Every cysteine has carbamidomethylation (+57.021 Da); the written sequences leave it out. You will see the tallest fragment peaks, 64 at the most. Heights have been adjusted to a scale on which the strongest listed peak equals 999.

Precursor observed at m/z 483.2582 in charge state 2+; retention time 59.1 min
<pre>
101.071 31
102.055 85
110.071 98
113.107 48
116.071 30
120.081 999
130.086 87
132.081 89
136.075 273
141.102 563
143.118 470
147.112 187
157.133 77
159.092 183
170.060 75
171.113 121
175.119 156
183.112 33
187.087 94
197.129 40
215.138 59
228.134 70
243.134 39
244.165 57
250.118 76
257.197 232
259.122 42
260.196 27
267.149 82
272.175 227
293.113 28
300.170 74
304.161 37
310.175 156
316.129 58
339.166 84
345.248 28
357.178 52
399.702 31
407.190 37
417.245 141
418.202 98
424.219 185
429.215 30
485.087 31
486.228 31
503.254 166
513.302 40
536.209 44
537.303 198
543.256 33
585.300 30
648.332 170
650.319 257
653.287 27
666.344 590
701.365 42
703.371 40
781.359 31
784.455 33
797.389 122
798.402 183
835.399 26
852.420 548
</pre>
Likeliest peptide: IWEINYK, near certain
Elemental formula: C47H68N10O12
Monoisotopic mass: 964.5018 Da
Mass error: +0.0 ppm
Intensity explained: 40%
Taxon: Drosophila melanogaster
Observed mass: 964.502 Da
Fragment assignments:
mz,ion
666.344,y5
852.420,y6
136.075,imm(Y)
272.175,a2
537.303,y4
147.112,y1
424.219,y3
159.092,imm(W)
648.332,y5-H2O
310.175,y2
418.202,y6-NH3++
130.086,y1-NH3
102.055,imm(E)
339.166,int(EIN-H2O)
300.170,b2
357.178,int(EIN)
407.190,y3-NH3
543.256,int(WEIN)
429.215,b3
835.399,y6-NH3

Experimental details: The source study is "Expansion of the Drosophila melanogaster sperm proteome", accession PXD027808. This one is from Drosophila melanogaster. Experimental condition: strain: w1118; material: sperm from seminal vesicles; time: 7 days old; medium: cornmeal medium. The sample was digested using trypsin. Instrument | Q Exactive.